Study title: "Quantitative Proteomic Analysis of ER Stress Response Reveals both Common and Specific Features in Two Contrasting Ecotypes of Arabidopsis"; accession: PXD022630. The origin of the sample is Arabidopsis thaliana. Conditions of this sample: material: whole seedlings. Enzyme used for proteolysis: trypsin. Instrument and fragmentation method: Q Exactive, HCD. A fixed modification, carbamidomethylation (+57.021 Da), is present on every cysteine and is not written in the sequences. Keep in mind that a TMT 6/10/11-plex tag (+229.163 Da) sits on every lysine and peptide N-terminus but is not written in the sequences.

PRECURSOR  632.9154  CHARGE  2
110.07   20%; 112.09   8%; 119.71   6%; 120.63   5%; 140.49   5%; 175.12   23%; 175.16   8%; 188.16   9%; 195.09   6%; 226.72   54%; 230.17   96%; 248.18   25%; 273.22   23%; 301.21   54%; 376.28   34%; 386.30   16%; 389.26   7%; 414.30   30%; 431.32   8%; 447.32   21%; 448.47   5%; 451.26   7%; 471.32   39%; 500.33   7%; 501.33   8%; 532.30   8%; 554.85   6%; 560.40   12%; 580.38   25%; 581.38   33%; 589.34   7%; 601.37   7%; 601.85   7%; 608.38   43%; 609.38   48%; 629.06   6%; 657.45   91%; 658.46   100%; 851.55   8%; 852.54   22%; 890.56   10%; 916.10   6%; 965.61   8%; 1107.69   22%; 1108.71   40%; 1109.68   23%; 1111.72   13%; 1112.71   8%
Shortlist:
- AIGHPLAK, 0.99
PTMs: only the fixed ones | Theoretical neutral mass: 1263.8069 Da | Matched intensity: 47% | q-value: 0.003 | Precursor neutral mass: 1263.816 Da | Residues the ladder does not order: none
What each peak is: 230.17 = cleaved tag | 657.45 = y4 | 301.21 = b1 | 608.38 = b4 | 471.32 = b3 | 376.28 = y1 | 414.30 = b2 | 580.38 = a4 | 273.22 = a1 | 447.32 = y2 | 110.07 = immonium H | 386.30 = a2 | 560.40 = y3